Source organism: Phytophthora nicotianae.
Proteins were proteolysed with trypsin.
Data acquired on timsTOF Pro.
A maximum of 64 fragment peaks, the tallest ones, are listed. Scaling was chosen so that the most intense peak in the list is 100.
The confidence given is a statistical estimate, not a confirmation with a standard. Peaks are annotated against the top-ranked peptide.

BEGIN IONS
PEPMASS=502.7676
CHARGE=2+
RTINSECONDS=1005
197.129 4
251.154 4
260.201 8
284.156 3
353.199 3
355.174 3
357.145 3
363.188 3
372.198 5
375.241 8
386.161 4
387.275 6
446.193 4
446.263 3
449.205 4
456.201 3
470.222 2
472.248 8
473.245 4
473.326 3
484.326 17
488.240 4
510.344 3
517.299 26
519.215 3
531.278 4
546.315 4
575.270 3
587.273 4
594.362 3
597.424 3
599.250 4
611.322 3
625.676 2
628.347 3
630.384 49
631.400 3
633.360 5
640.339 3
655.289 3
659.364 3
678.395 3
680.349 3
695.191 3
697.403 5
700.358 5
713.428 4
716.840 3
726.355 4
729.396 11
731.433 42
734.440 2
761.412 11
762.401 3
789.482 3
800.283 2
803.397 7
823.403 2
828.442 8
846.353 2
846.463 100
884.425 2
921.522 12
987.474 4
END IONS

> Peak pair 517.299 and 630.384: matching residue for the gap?
For a gap of 113.085, the match is leucine or isoleucine (L/I), with residue mass 113.084.

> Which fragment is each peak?
260.201 -> y2+ +LK | 446.263 -> y4+ +AD | 517.299 -> y5+ +A | 630.384 -> y6+ +I | 731.433 -> y7+ +T | 846.463 -> y8+ +D | 488.240 -> b5+ | 713.428 -> y7-H2O+ | 828.442 -> y8-H2O+ | 357.145 -> b4-H2O+ | 470.222 -> b5-H2O+

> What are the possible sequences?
{"SADTIAADLK": "near certain"}

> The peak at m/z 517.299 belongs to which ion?
The annotation at m/z 517.299 is y5+, which stands for the last 5 residues (AADLK), charge 1+.

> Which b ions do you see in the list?
b5.

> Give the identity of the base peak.
Peak at m/z 846.463, assigned y8+: the last 8 residues (DTIAADLK), charge 1+.